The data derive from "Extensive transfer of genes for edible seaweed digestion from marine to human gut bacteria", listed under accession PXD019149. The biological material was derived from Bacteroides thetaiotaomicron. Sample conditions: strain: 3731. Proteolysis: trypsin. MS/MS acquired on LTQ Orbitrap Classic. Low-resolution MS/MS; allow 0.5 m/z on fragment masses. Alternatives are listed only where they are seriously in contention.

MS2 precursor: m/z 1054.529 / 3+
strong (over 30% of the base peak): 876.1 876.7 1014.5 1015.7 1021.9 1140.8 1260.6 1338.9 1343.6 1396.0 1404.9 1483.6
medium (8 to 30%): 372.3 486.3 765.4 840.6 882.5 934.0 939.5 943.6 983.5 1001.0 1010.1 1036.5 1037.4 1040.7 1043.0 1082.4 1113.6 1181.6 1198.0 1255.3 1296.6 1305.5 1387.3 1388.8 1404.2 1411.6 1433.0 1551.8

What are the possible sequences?
VPTGPTTLDAEVDDAKYQFVASQELNPQK
Posterior probability: 0.99

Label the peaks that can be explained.
ion	m/z
y3	372.3
y4	486.3
y14²⁺	840.6
y15²⁺	876.1
b9	882.5
y8	943.6
y9	1014.5
y28³⁺	1021.9
y18²⁺	1040.7
b11	1082.4
y10	1113.6
y20²⁺	1140.8
b12	1181.6
y21²⁺	1198.0
y11	1260.6
b13	1296.6
y23²⁺	1305.5
b25²⁺	1338.9
y12	1388.8
b26²⁺	1396.0
y25²⁺	1404.2
b14	1411.6
y26²⁺	1433.0
y27²⁺	1483.6
y13	1551.8

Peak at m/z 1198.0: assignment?
At m/z 1198.0 the ion is y21²⁺, which denotes the last 21 residues (DAEVDDAKYQFVASQELNPQK), charge 2+.

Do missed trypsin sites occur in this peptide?
1, after K16.